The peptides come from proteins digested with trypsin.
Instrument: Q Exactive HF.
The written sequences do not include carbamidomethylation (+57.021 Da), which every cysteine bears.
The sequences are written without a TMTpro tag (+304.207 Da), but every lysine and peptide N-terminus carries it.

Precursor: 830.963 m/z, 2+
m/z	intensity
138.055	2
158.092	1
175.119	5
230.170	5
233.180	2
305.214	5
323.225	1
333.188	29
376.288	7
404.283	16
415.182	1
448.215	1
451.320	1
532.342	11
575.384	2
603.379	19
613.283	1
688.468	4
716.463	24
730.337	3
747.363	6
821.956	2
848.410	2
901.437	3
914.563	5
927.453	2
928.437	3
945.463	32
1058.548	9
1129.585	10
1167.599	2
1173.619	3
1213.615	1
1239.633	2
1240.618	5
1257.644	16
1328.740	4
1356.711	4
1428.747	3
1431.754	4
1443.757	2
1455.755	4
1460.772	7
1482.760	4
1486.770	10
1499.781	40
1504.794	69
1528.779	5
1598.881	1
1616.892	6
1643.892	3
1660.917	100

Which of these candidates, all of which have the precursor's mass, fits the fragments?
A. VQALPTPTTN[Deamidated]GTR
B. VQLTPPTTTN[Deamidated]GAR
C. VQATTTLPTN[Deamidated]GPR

A = VQALPTPTTN[Deamidated]GTR. Matches (b and y ions) = 15 for A, 5 for B and 7 for C.

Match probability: 99%
Marked peaks:
158.092,y_1-NH3
175.119,y_1
305.214,intact tag
333.188,y_3
376.288,a_1
404.283,b_1
415.182,int. PTTN[Deamidated]
448.215,y_4
532.342,b_2
575.384,a_3
603.379,b_3
613.283,int. PTPTTN[Deamidated]
688.468,a_4
716.463,b_4
730.337,y_7-NH3
747.363,y_7
821.956,precursor-H2O 2+
848.410,y_8
914.563,b_6
927.453,y_9-H2O
928.437,y_9-NH3
945.463,y_9
1058.548,y_10
1129.585,y_11
1239.633,y_12-H2O
1240.618,y_12-NH3
1257.644,y_12
1328.740,b_10
1660.917,precursor